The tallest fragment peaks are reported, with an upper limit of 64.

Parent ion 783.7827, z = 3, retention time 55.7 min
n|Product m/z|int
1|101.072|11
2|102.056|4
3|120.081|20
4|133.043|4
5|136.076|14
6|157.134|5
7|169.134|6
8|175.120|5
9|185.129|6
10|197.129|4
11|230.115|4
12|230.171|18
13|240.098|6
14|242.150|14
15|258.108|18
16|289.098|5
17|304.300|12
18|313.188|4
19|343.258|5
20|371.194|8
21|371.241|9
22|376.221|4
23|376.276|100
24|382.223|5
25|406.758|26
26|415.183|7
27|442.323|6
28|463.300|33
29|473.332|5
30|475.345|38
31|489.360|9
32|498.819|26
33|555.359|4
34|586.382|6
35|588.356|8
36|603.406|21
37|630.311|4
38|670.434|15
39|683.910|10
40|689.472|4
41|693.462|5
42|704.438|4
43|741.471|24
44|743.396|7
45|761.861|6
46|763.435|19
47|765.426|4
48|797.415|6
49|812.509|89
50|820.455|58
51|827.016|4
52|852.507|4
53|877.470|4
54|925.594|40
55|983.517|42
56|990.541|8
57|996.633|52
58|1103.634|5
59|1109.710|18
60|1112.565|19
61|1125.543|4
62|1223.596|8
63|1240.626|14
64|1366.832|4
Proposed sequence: (tmt)-LVLDAALALQEYGC(cam)QVK(tmt) 0.99
Molecular formula: C100[13C]8H179N23[15N]2O30S | Error: +3.5 ppm | Backbone bonds with an ion: 15 of 16 | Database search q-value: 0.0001 | Protein's organism: Rattus norvegicus | Observed mass: 2348.326 Da
Assigned peaks: imm. Q (101.072), imm. E (102.056), imm. C(cam) (133.043), imm. Y (136.076), internal-AL-CO (157.134), internal-AL (185.129), internal-QE-CO (230.115), intact tag (230.171), internal-QE-H2O (240.098), internal-LQ (242.150), internal-QE (258.108), internal-C(cam)Q (289.098), internal-ALQ (313.188), b(1) (343.258), internal-LQE (371.194), y(1) (376.276), y(4) 2+ (382.223), b(2) (442.323), y(2) (475.345), y(3)-NH3 (586.382), y(3) (603.406), b(4) (670.434), b(5) (741.471), y(4) (763.435), b(6) (812.509), y(5) (820.455), b(7) (925.594), y(6) (983.517), b(8) (996.633), b(9) (1109.710), y(7) (1112.565), y(8)-NH3 (1223.596), y(8) (1240.626), b(11) (1366.832)

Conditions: Sample from Rattus norvegicus. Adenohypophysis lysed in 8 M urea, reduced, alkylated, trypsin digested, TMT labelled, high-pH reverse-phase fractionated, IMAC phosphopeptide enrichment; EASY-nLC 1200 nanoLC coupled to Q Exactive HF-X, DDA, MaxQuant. Sample details: material: adenohypophysis; multiplexed conditions: negative control and GnRH (gonadorelin) treated. Enzymatic digestion was performed using trypsin. Fragmentation was done with HCD.